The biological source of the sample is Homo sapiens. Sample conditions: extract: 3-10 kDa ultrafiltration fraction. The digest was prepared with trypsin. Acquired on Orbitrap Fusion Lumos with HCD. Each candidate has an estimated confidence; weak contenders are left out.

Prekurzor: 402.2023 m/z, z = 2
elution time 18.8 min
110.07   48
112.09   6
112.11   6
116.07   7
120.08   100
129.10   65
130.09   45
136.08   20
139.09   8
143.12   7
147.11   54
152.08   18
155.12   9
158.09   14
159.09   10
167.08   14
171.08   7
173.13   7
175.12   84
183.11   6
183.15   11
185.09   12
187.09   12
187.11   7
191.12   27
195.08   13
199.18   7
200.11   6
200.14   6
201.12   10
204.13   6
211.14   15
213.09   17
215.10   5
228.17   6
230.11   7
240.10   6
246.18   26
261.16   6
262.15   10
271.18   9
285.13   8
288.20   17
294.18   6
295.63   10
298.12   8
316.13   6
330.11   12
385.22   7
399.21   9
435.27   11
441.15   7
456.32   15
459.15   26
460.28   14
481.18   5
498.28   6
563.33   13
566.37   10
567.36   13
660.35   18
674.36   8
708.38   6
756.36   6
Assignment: [Delta:H(2)C(2)]-EGMDVVK
Probability correct: 0.65
Not ruled out: anything else (prob. 0.35)
Peak assignments:
- y1-H2O, 129.10
- y1-NH3, 130.09
- y1, 147.11
- a2, 185.09
- b2-H2O, 195.08
- b2, 213.09
- y2-H2O, 228.17
- y2, 246.18
- a3, 316.13
- b4-H2O, 441.15
- b4, 459.15
- y4, 460.28